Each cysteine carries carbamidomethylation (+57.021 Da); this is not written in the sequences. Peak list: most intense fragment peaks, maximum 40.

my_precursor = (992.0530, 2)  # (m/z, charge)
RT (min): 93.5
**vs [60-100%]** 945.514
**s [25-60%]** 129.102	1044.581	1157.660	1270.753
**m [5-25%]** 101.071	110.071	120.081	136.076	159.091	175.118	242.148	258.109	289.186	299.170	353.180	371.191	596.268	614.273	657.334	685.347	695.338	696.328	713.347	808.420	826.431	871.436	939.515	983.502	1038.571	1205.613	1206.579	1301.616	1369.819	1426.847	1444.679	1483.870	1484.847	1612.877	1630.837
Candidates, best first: {"ELQEGGVLIVPQNFAVAAK": 0.99}
Calculated mass: 1982.0837 Da; Share of listed intensity explained: 81%; Neutral mass: 1982.091 Da; Termini: one end was not made by the enzyme
Marked peaks: immonium Q at 101.071, immonium F at 120.081, y1-H2O at 129.102, internal-LQ at 242.148, internal-QE at 258.109, y3 at 289.186, b3-H2O at 353.180, b3 at 371.191, b6-H2O at 596.268, b6 at 614.273, internal-PQNFAV at 657.334, a7 at 685.347, b7-H2O at 695.338, b7-NH3 at 696.328, b7 at 713.347, b8-H2O at 808.420, b8 at 826.431, b9 at 939.515, y9 at 945.514, b10 at 1038.571, y10 at 1044.581, y11 at 1157.660, y12 at 1270.753, y13 at 1369.819, y14 at 1426.847, y15 at 1483.870

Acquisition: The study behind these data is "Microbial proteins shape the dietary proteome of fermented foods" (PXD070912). Sample conditions: material: tempeh; extract: SDS lysate, S-Trap tryptic peptides. For digestion, trypsin was used. The instrument in this experiment was Orbitrap Exploris 480; ions were fragmented by HCD.